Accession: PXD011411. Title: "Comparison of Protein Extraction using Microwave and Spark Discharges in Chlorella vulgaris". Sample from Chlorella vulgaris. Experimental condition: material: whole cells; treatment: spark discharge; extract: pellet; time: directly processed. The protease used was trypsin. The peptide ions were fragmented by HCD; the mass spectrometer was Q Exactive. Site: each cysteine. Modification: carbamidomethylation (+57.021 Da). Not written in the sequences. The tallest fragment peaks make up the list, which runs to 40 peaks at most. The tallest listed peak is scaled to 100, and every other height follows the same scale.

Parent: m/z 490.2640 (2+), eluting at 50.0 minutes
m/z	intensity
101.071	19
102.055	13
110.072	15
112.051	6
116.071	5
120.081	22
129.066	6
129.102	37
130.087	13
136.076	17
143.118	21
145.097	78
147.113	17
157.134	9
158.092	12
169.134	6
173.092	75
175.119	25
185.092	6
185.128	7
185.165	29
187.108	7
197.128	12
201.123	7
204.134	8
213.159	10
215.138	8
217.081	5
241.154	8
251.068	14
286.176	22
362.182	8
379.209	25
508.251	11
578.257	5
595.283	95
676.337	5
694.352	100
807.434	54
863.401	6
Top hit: TAIVSEGFR, near certain
Chemical formula: C43H70N12O14
Monoisotopic mass: 978.5134 Da
Precursor mass error: +0.0 ppm
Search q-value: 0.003
Protein: CSD domain-containing protein (D9Q98_000111, A0A9D4TXJ4)
Position in protein: 35-43
Organism: Chlorella vulgaris
Ions assigned: y6 = 694.352, y5 = 595.283, a2 = 145.097, b2 = 173.092, y7 = 807.434, int(IV-CO) = 185.165, y1 = 175.119, y3 = 379.209, b3 = 286.176, Imm-F = 120.081, Imm-E = 102.055, y1-NH3 = 158.092, y4 = 508.251, int(IV) = 213.159, int(AI-CO) = 157.134, y3-NH3 = 362.182, int(AI) = 185.128, int(VS) = 187.108, y5-NH3 = 578.257, y6-H2O = 676.337, int(SE) = 217.081